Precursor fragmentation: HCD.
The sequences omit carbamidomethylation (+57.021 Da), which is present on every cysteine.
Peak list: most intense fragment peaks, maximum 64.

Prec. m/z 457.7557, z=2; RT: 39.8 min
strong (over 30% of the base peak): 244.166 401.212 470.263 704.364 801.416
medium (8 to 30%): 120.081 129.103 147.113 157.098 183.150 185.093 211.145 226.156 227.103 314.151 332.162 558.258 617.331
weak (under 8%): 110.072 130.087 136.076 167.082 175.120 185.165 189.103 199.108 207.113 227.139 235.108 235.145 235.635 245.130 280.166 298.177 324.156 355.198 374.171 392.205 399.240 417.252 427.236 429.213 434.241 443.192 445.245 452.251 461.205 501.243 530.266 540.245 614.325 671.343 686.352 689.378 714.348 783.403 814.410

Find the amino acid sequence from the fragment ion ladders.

For precursor m/z 457.7557 and charge 2+: neutral mass 913.497 Da.

y ions: C-terminus first, starting mass water plus a proton (19.018):
y1 147.113: +128.095 = K
y2 244.166: +97.053 = P
y4 470.263: +226.097 = a gap that may be E + P (this step gives no order)
y5 617.331: +147.068 = F
y6 704.364: +87.033 = S
y7 801.416: +97.052 = P
MH+ minus the last y ion: 113.09 = L/I

In the b series, reading runs from the N-terminus and begins at a proton (1.007):
b2 211.145: +210.138 = a gap that may be L/I + P (this step gives no order)
b3 298.177: +87.032 = S
b4 445.245: +147.068 = F
b6 671.343: +226.098 = a gap that may be E + P (this step gives no order)
Gap from the last b ion to MH+ - H2O: 225.15 = a gap that may be K + P (this step gives no order)

From these steps alone: LPSF[226.098 Da]PK. L is written for L/I.

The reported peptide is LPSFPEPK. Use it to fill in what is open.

PE accounts for the 226.098 gap (calc. 226.095).
The whole peptide comes to 913.491 Da, against 913.497 measured.

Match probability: 0.99
Fragment matches: Imm-F = 120.081, y1-H2O+ = 129.103, y1-NH3+ = 130.087, y1+ = 147.113, int PS-CO = 157.098, int PS-H2O = 167.082, a2+ = 183.150, int PS = 185.093, int PE-CO = 199.108, int SF-CO = 207.113, b2+ = 211.145, y2-H2O+ = 226.156, int PE = 227.103, y2-NH3+ = 227.139, int SF = 235.108, y4++ = 235.635, y2+ = 244.166, int FP = 245.130, b3-H2O+ = 280.166, b3+ = 298.177, int PSF-H2O = 314.151, int PEP = 324.156, int PSF = 332.162, y3-H2O+ = 355.198, int FPE = 374.171, y7-H2O++ = 392.205, y7++ = 401.212, a4+ = 417.252, b4-H2O+ = 427.236, int PSFP = 429.213, b4+ = 445.245, y4-H2O+ = 452.251, int SFPE = 461.205, y4+ = 470.263, int PSFPE = 558.258, y5+ = 617.331, b6+ = 671.343, y6-H2O+ = 686.352, y6+ = 704.364, y7-H2O+ = 783.403, y7+ = 801.416